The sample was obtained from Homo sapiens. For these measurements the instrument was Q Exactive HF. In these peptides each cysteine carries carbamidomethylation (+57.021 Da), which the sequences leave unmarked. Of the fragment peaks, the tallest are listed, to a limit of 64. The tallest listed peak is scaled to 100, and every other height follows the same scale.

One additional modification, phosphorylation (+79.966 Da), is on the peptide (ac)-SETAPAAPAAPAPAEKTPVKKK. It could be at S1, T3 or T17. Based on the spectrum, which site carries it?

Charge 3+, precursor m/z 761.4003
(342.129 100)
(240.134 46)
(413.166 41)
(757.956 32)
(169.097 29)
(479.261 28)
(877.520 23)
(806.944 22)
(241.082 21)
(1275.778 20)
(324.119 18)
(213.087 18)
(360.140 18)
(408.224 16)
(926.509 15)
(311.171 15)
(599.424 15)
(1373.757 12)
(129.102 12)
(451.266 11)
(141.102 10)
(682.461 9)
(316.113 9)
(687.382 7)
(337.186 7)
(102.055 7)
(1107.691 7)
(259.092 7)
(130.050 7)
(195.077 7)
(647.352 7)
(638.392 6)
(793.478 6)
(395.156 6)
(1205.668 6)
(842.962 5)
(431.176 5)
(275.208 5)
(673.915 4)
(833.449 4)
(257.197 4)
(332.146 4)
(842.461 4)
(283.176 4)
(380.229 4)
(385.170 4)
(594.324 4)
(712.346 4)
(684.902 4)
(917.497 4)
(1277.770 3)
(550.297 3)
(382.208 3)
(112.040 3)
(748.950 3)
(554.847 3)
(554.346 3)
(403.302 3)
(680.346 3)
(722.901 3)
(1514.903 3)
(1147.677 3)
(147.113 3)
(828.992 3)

Evidence: b3 at 360.140, y15^2 at 806.944 and y18^2 at 926.509. Fits T17. Does not fit T3. Compatible with b3 at 360.140, y15^2 at 806.944 and y18^2 at 926.509: T17. Not compatible: S1. The residue carrying it is T17: (ac)-SETAPAAPAAPAPAEKT(ph)PVKKK.

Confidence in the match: 0.99
Annotation: 102.055 is a1 | 129.102 is y1-H2O | 130.050 is b1 | 141.102 is internal AP-CO | 147.113 is y1 | 169.097 is internal AP | 240.134 is internal APA | 241.082 is b2-H2O | 257.197 is y2-H2O | 259.092 is b2 | 275.208 is y2 | 311.171 is internal APAA | 332.146 is a3 | 337.186 is internal PAAP | 342.129 is b3-H2O | 360.140 is b3 | 382.208 is y6-NH3^2 | 403.302 is y3 | 408.224 is internal PAAPA | 413.166 is b4-H2O | 431.176 is b4 | 479.261 is internal PAAPAA | 554.346 is y10-H3PO4^2 | 554.847 is y10-H3PO4^2+i | 594.324 is internal PAPAEK | 599.424 is y5 | 638.392 is y12-H3PO4^2 | 673.915 is y13-H3PO4^2 | 682.461 is y6-H3PO4 | 687.382 is y12^2 | 722.901 is y13^2 | 757.956 is y15-H3PO4^2 | 793.478 is y16-H3PO4^2 | 806.944 is y15^2 | 828.992 is y17-H3PO4^2 | 842.461 is y16^2 | 842.962 is y16^2+i | 877.520 is y18-H3PO4^2 | 917.497 is y18-H2O^2 | 926.509 is y18^2 | 1107.691 is y10-H3PO4 | 1205.668 is y10 | 1275.778 is y12-H3PO4 | 1373.757 is y12 | 1514.903 is y15-H3PO4